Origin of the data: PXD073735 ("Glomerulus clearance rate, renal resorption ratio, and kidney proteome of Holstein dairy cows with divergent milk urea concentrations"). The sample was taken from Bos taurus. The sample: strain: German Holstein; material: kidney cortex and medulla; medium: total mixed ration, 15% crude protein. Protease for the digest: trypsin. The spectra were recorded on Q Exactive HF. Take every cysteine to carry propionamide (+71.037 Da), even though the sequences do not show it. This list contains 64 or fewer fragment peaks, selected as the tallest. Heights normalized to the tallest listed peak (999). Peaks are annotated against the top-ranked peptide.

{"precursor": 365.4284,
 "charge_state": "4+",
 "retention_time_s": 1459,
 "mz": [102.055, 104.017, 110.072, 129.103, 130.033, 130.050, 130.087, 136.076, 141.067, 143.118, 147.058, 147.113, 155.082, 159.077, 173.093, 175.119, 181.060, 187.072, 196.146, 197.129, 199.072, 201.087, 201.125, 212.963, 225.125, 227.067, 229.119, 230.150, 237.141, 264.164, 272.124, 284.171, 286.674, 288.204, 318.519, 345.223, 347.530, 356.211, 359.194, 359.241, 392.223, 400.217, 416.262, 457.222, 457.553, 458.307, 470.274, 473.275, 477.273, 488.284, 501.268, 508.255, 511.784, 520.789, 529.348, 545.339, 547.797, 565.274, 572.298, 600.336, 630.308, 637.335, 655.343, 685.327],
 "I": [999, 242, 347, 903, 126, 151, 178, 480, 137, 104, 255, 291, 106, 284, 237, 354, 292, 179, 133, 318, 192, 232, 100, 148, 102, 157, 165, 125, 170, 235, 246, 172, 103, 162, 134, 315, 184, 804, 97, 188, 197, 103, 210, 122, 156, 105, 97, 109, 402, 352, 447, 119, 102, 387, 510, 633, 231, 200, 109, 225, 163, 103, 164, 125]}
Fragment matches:
  147.11 y1 +K
  284.17 y2 +H
  655.34 y5 +EEL
  392.22 y6^2 +K
  477.27 y8^2 +GL
  318.52 y8^3
  520.79 y9^2 +S
  347.53 y9^3
  129.10 y1-H2O
  130.09 y1-NH3
  637.34 y5-H2O
  511.78 y9-H2O^2
  227.07 b2-H2O
  102.06 a1
  110.07 imm H
Proposed peptide: EDCSGLKEELHK
Confidence: secure
PTMs: only the fixed ones; Formula: C60H99N17O23S; Error: +1.7 ppm; Source protein: Glutathione-dependent dehydroascorbate reductase (LOC785216, E1BJ08)